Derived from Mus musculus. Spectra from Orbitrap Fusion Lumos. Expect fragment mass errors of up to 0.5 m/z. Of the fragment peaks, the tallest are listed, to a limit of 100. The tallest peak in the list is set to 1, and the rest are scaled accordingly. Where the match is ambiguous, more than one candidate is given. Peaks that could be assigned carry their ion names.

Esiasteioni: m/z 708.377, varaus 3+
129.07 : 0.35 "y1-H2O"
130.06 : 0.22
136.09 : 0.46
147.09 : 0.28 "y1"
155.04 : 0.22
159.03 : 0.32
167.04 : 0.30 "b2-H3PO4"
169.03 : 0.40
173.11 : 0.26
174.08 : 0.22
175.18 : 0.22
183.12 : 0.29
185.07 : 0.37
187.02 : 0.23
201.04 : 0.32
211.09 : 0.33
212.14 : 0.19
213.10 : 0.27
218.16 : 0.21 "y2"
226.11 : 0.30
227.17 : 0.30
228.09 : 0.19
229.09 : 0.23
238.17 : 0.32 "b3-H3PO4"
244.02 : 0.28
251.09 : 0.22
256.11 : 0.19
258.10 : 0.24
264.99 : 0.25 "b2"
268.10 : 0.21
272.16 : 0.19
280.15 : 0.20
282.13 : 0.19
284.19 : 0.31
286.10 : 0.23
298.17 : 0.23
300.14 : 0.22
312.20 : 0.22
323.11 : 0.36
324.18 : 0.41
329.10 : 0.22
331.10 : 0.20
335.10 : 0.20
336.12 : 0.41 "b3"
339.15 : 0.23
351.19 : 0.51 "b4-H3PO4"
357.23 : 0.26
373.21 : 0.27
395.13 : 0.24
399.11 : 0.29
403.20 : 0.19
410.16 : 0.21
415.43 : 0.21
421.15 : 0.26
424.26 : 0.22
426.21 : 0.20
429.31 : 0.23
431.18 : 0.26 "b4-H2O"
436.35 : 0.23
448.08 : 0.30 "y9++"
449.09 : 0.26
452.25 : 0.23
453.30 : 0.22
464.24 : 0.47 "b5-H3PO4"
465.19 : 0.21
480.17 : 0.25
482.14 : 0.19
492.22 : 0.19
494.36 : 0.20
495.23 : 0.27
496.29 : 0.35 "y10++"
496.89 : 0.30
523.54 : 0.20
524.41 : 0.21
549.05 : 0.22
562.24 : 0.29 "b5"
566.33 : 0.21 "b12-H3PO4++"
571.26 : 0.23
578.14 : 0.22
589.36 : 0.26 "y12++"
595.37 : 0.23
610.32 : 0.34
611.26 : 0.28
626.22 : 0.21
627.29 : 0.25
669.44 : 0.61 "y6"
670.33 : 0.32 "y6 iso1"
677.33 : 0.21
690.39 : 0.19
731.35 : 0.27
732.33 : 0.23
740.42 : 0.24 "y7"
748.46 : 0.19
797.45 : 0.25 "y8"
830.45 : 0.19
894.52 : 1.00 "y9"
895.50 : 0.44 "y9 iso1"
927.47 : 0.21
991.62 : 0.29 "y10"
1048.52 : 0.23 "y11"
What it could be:
1. S[Phospho]PALLPSTVEGPPGAPLLQAK, probability 95%
Monoisotopic mass: 2122.1075 Da
Explained intensity: 30%
Source protein: 182 kDa tankyrase-1-binding protein (Tnks1bp1, P58871)
Location: 568-588
Protein's organism: Mus musculus
Measured neutral mass: 2122.109 Da